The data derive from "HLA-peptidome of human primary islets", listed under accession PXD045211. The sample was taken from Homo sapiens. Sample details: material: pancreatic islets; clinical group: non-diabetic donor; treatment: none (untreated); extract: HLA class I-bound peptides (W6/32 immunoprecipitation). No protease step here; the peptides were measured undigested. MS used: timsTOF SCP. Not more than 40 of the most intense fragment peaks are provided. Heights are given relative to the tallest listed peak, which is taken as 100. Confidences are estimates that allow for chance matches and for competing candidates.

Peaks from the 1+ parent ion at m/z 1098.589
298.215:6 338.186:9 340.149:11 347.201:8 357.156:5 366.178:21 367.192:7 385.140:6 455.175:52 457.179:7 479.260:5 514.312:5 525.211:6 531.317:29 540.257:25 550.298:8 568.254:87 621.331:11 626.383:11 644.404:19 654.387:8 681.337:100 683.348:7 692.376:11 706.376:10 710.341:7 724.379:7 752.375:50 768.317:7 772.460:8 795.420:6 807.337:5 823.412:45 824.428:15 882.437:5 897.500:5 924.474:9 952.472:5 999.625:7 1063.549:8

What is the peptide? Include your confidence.
AMHDIIAAEK, 90%

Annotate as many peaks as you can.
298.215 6 int(IIA)
338.186 9 n/a
340.149 11 b3
347.201 8 y3
357.156 5 n/a
366.178 21 int(HDI)
367.192 7 n/a
385.140 6 n/a
455.175 52 b4
457.179 7 n/a
479.260 5 int(HDII)
514.312 5 n/a
525.211 6 n/a
531.317 29 y5
540.257 25 a5
550.298 8 n/a
568.254 87 b5
621.331 11 n/a
626.383 11 y6-H2O
644.404 19 y6
654.387 8 n/a
681.337 100 b6
683.348 7 n/a
692.376 11 n/a
706.376 10 n/a
710.341 7 n/a
724.379 7 a7
752.375 50 b7
768.317 7 n/a
772.460 8 n/a
795.420 6 a8
807.337 5 n/a
823.412 45 b8
824.428 15 b8 13C
882.437 5 n/a
897.500 5 n/a
924.474 9 a9
952.472 5 b9
999.625 7 n/a
1063.549 8 n/a

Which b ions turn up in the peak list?
b3, b4, b5, b6, b7, b8 and b9.

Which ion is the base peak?
The identity of the m/z 681.337 peak is b6: the first 6 residues (AMHDII), charge 1+.